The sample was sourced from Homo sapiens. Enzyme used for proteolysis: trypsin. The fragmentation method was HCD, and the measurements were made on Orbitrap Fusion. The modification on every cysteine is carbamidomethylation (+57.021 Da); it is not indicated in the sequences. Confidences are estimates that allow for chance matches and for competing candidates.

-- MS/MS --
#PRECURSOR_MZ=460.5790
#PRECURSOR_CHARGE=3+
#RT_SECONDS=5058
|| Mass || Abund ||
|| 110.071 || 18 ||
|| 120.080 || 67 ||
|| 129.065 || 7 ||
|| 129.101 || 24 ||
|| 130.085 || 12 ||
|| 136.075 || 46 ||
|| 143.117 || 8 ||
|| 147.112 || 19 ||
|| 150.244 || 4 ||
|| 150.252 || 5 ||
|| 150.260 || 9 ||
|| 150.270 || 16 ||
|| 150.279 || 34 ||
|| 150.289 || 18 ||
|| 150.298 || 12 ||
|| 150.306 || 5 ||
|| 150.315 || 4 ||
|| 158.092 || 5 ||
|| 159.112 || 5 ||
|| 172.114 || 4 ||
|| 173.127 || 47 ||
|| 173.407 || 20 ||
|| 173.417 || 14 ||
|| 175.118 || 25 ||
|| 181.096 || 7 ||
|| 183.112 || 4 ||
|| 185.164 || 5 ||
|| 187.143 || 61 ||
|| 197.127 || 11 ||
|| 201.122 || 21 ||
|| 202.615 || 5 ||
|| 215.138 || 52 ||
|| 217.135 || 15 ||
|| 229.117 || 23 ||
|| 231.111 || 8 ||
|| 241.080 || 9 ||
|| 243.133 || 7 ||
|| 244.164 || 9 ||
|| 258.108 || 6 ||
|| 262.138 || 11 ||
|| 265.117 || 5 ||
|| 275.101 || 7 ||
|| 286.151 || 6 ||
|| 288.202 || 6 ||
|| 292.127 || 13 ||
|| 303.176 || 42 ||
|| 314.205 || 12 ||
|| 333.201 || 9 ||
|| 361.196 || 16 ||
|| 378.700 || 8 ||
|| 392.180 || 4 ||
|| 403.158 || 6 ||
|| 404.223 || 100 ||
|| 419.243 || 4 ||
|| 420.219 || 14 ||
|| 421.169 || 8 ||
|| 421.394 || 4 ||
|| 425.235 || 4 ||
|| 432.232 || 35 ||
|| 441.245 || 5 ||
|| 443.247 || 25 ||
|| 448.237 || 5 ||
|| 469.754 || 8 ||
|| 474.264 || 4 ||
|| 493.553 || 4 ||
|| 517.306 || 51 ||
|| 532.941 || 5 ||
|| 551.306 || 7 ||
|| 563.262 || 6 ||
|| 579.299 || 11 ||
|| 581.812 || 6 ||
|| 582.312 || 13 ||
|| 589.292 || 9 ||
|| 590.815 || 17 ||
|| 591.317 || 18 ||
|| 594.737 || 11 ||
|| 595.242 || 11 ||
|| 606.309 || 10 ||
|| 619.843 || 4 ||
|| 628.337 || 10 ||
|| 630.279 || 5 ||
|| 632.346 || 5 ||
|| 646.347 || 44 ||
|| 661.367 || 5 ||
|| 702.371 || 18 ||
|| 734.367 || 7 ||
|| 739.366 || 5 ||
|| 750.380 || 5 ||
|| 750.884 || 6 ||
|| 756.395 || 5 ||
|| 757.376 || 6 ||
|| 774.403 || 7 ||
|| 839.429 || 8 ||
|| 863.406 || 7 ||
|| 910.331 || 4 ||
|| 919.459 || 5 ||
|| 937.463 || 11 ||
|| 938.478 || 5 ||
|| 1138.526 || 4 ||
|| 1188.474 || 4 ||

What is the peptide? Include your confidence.
TLVEYQELTGAR (confidence 99%)

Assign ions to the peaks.
129.065: internal GA, 136.075: immonium Y, 158.092: y1-NH3, 175.118: y1, 187.143: a2, 197.127: b2-H2O, 202.615: y4++, 215.138: b2, 229.117: internal VE, 243.133: internal EL, 258.108: internal QE, 286.151: y3-NH3, 292.127: internal YQ, 303.176: y3, 314.205: b3, 378.700: y7-H2O++, 392.180: internal VEY, 403.158: internal EYQ-H2O, 404.223: y4, 421.169: internal EYQ, 425.235: b4-H2O, 443.247: b4, 517.306: y5, 606.309: b5, 628.337: y6-H2O, 646.347: y6, 734.367: b6, 756.395: y7-H2O, 757.376: y7-NH3, 774.403: y7, 863.406: b7, 919.459: y8-H2O, 937.463: y8
Probably mixed in: TVEIVHIDIADR, 3+, precursor 460.92. Ions: 201.122: b2, 474.264: y4, 589.292: y5, 702.371: y6, 839.429: y7